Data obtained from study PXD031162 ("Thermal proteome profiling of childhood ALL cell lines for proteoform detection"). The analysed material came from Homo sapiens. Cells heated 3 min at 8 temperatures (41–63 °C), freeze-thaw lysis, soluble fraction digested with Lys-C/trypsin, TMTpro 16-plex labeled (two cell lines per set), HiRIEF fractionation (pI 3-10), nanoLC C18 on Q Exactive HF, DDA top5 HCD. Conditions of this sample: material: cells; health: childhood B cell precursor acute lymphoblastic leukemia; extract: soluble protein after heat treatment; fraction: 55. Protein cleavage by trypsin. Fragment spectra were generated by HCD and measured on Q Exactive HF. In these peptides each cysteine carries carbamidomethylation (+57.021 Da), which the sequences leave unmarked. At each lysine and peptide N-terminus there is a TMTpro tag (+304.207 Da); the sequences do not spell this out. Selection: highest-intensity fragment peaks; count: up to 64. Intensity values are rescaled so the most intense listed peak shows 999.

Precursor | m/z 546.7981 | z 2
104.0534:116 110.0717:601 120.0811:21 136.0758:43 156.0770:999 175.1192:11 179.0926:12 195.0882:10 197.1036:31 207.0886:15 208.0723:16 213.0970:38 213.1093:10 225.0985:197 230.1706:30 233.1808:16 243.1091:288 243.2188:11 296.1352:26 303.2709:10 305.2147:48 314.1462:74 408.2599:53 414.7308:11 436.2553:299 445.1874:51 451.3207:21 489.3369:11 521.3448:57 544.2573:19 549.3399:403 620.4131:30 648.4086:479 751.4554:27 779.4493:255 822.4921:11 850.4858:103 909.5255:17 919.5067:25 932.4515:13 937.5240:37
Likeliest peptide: MIVMASH (prob. 0.99)
Share of listed intensity explained: 93%; Cleavages seen: 6 of 6; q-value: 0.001; Protein match: T-complex protein 1 subunit theta (CCT8, P50990); Position in protein: 85-91; Species: Homo sapiens; Measured neutral mass: 1091.582 Da; Peptide ends: one end was not made by the enzyme
Marked peaks:
- 104.0534: imm M
- 110.0717: imm H
- 156.0770: y1
- 225.0985: y2-H2O
- 243.1091: y2
- 296.1352: y3-H2O
- 305.2147: whole tag
- 314.1462: y3
- 408.2599: a1
- 436.2553: b1
- 445.1874: y4
- 521.3448: a2
- 544.2573: y5
- 549.3399: b2
- 620.4131: a3
- 648.4086: b3
- 751.4554: a4
- 779.4493: b4
- 822.4921: a5
- 850.4858: b5
- 909.5255: a6
- 919.5067: b6-H2O
- 937.5240: b6